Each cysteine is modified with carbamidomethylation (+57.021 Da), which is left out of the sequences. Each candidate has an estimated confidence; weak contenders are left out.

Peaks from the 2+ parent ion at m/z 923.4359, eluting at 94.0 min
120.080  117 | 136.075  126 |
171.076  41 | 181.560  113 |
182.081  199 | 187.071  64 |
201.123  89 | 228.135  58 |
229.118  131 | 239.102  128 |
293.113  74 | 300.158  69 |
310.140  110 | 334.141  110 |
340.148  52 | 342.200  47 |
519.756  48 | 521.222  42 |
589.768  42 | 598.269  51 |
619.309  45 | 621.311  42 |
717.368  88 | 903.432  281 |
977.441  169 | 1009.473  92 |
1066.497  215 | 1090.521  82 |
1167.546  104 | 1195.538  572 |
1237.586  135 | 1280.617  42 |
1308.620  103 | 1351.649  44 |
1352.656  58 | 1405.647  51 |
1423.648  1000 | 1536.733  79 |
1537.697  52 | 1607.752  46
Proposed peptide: ADFINRGEYEIDIAGY
Confidence: 0.99
Alternative assignments: n/a
Chemical formula: C83H120N20O28
Mass error: -0.5 ppm
Explained intensity: 78%
Bond coverage: 11 of 15
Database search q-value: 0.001
From protein: Pyruvate dehydrogenase phosphatase regulatory subunit, mitochondrial (PDPR, Q8NCN5)
Species: Homo sapiens
Cleavage: one end was not made by the enzyme
Order not fixed by the main ion series: A1-D2, I4-R6, G7-E8
Peak identities:
- 1423.648: b12
- 1195.538: b10
- 903.432: b8
- 1066.497: b9
- 182.081: y1
- 229.118: int(ID)
- 239.102: y2
- 136.075: immonium Y
- 120.080: immonium F
- 334.141: b3
- 310.140: y3
- 1167.546: a10
- 1308.620: b11
- 201.123: int(ID-CO)
- 717.368: b6
- 1536.733: b13
- 293.113: int(EY)
- 300.158: int(DIA)
- 187.071: b2
- 228.135: int(IN)
- 1405.647: b12-H2O
- 598.269: b10++
- 342.200: int(IDI)
- 521.222: int(YEID)

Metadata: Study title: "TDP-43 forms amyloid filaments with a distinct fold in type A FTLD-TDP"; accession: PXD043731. The sample under study is from Homo sapiens. Proteolysis was carried out with chymotrypsin. For these measurements the instrument was Orbitrap Eclipse and fragmentation was done by HCD.